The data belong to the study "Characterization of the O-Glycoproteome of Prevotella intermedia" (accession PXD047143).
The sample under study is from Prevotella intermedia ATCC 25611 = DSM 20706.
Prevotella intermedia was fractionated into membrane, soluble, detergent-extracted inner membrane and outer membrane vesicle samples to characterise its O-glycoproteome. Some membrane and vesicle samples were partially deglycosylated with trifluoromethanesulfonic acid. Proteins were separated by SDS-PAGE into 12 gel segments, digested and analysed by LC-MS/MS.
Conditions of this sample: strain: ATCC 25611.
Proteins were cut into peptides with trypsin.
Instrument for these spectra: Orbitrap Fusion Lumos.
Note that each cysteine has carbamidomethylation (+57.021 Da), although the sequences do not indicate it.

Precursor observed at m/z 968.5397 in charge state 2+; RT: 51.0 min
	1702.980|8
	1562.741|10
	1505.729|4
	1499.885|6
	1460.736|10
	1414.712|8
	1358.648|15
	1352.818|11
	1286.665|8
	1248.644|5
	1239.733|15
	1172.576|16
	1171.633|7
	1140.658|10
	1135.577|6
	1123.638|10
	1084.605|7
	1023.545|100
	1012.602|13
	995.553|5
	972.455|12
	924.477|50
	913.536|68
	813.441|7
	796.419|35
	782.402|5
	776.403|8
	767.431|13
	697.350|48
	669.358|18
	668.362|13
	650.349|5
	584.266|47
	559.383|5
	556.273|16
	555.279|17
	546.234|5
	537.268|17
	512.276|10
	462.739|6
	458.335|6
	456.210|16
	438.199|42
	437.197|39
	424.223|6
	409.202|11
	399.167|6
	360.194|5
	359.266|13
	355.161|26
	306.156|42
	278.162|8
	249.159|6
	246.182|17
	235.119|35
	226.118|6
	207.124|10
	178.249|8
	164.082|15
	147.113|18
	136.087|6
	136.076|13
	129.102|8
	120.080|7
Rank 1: [Delta:H(2)C(2)]-HAAMFIVQVPGAETVIVK
Confidence in the match: strong, 90%
Mods: an acetaldehyde adduct on the N-terminus
Precursor error: -0.2 ppm
Intensity explained: 74%
Cleavages seen: 14 of 17
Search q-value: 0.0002
Order taken from the database: P10-E13
Fragment annotation:
y1 147.113
y2 246.182
y3 359.266
y4 458.335
y5 559.383
y9 913.536
y10 1012.602
y11 1140.658
y12 1239.733
y13 1352.818
y14 1499.885
b1 164.082
b2 235.119
b3 306.156
b4 437.197
b5 584.266
b6 697.350
b7 796.419
b8 924.477
b9 1023.545
b9++ 512.276
y1-H2O 129.102
y11-NH3 1123.638
b14-H2O 1460.736
a1 136.087
a2 207.124
a3 278.162
a4 409.202
a5 556.273
a6 669.358
a9 995.553
internal PGA 226.118
internal PGAE 355.161
internal PGAET 456.210
internal PGAETV 555.279
immonium F 120.080